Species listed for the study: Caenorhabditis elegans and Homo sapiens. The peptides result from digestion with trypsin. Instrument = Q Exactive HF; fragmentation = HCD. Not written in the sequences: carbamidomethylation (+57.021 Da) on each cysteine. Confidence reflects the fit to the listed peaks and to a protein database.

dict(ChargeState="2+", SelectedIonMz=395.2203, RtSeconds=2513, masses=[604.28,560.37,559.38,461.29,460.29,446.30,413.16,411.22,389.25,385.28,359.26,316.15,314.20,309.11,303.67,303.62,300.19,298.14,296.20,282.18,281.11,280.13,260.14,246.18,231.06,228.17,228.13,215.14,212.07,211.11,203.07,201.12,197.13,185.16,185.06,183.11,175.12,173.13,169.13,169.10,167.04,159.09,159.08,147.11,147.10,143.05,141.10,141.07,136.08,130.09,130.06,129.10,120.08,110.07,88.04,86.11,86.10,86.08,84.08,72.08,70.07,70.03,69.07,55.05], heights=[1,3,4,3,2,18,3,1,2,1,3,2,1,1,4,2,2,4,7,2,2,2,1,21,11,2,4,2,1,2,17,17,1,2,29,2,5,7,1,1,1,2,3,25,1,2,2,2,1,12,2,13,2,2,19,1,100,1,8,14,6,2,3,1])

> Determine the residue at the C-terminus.
Lysine, symbol K.

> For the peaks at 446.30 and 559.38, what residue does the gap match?
The gap is 113.08, which matches leucine or isoleucine (L/I), residue mass 113.08.

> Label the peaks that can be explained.
m/z 147.11: y1
m/z 246.18: y2
m/z 359.26: y3
m/z 446.30: y4
m/z 559.38: y5
m/z 231.06: b2
m/z 129.10: y1-H2O
m/z 130.09: y1-NH3
m/z 228.17: y2-H2O
m/z 215.14: y4-NH3(2+)
m/z 413.16: b4-H2O
m/z 88.04: a1
m/z 203.07: a2
m/z 316.15: a3
m/z 173.13: internal IS-CO
m/z 183.11: internal IS-H2O
m/z 201.12: internal IS
m/z 282.18: internal SIV-H2O
m/z 296.20: internal ISI-H2O
m/z 300.19: internal SIV
m/z 314.20: internal ISI
m/z 72.08: imm. V
m/z 84.08: imm. K-NH3
m/z 86.10: imm. L/I

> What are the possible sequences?
DDISIVK
Match confidence: 0.95